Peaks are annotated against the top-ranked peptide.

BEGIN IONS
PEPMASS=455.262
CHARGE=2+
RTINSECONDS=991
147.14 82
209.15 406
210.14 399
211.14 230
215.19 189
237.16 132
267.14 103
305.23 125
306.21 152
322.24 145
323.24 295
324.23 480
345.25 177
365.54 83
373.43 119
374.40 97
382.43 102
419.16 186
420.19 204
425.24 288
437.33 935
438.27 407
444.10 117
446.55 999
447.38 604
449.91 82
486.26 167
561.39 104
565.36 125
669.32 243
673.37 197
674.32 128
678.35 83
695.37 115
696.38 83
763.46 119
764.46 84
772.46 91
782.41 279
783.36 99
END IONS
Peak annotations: {"147.14": "y1 +Q", "345.25": "y3 +PT", "673.37": "y6 +KSL", "772.46": "y7 +V", "237.16": "b2 +HV", "565.36": "b5 +KSL", "763.46": "b7 +PT", "382.43": "b7^2+", "209.15": "a2", "446.55": "p-H2O^2+"}
Peptide: HVKSLPTQ
Confidence in the match: confident, 98%
Also possible: n/a
Mods: none
Chemical formula: C40H68N12O12
Calculated mass: 908.5080 Da
Matched intensity: 27%
Cleavages seen: 4 of 7
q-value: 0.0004
Source protein: Sushi domain-containing protein 2 (SUSD2, Q9UGT4)
Termini: one end was not made by the enzyme

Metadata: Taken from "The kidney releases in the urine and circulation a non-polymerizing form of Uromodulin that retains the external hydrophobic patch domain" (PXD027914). Sample source (organism): Homo sapiens. Conditions of this sample: method: Orbitrap Fusion Lumos, chymotrypsin digest, CID. Digestion of the proteins employed chymotrypsin. Fragmentation was done with CID. Low-resolution MS/MS; allow 0.5 m/z on fragment masses.